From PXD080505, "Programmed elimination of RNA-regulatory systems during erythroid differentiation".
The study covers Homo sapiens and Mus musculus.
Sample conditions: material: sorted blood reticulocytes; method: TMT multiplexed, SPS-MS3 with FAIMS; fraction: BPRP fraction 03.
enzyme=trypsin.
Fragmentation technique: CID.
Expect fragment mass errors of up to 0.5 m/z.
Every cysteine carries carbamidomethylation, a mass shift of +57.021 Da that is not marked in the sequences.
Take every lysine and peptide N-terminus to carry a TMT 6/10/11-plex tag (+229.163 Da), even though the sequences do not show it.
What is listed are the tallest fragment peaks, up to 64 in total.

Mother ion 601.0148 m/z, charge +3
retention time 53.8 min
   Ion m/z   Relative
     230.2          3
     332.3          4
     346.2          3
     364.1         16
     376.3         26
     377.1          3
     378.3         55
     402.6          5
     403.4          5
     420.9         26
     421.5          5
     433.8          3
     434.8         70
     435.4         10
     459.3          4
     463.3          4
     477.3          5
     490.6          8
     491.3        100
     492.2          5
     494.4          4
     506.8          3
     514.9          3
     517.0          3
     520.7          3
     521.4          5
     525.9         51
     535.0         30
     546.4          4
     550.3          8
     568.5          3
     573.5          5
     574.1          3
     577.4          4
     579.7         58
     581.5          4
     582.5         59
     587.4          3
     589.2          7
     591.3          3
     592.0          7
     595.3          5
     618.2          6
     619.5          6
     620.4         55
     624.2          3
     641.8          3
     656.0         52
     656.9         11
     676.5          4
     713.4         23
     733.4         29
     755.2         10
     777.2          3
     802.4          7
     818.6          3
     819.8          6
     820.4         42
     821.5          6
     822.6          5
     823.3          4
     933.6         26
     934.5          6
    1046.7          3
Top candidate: QM[+15.9949]LHILSLEDK 0.99
Chemical formula: C74[13C]8H139N17[15N]2O23S
Calculated mass: 1800.0221 Da
Explained intensity: 68%
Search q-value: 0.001
From protein: Phospholipid-transporting ATPase ABCA3 (Abca3, Q8R420)
Observed mass: 1800.023 Da
Stretches of unproven order: Q1-H4
Assignments:
376.3 y1
378.3 b4++
434.8 b5++
477.3 a2
491.3 y2
492.2 y2 iso1
525.9 b7-H2O++
535.0 b7++
582.5 b8-H2O++
620.4 y3
656.0 b9++
713.4 b10++
733.4 y4
820.4 y5
821.5 y5 iso1
933.6 y6
934.5 y6 iso1
1046.7 y7